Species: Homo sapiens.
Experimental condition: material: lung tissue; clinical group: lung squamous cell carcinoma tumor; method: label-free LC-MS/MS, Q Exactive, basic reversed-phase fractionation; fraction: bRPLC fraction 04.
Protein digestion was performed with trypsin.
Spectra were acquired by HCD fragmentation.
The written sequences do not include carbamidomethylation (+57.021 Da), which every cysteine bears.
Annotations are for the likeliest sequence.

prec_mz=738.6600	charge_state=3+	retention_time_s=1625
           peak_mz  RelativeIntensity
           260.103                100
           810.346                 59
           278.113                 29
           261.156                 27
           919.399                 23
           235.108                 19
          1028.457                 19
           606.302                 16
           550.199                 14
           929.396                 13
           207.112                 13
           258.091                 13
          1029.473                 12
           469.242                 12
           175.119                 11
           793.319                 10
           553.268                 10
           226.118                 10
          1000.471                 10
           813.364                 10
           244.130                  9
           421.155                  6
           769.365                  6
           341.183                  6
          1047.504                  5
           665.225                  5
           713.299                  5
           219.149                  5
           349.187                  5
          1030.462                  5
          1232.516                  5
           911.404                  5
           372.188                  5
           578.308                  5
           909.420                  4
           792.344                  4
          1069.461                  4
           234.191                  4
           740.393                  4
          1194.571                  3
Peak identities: 261.156 [y2]; 553.268 [y4]; 713.299 [y5]; 810.346 [y6]; 909.420 [y7]; 1069.461 [y8]; 1232.516 [y9]; 813.364 [y13++]; 919.399 [y15++]; 278.113 [b2]; 244.130 [y2-NH3]; 372.188 [y3-H2O]; 792.344 [y6-H2O]; 793.319 [y6-NH3]; 260.103 [b2-H2O]; 349.187 [a3]; 258.091 [internal PC]; 341.183 [internal PDK]; 421.155 [internal PCY]; 469.242 [internal PDKGA]; 550.199 [internal PCYE]; 606.302 [internal PDKGAH]
Possible peptides:
* (carb)-SFVPDKGAHYCVPCYENK (confidence 99%)
Modifications: carbamylation on the N-terminus
Explained intensity: 71%
Bond coverage: 10 of 17
Protein's organism: Homo sapiens
Order not fixed by the main ion series: S1-F2, P4-D5, K6-H9, Y15-E16, N17-K18